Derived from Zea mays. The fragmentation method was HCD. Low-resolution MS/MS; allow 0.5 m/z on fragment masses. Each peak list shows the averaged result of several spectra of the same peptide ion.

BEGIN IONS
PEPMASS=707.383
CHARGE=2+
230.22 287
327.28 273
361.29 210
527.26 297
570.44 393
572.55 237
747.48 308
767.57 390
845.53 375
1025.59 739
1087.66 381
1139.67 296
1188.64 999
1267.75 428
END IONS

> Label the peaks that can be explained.
| m/z | ion |
|---|---|
| 845.53 | y7+ |
| 1087.66 | y9+ +QN |
| 1188.64 | y10+ +T |
| 327.28 | b3+ +KPT |
| 767.57 | b7+ |
| 1025.59 | b9+ +EE |
| 1267.75 | b11+ +LE |

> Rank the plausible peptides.
  KPTQNVVEELEK [0.99]

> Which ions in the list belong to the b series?
b3, b7, b9 and b11.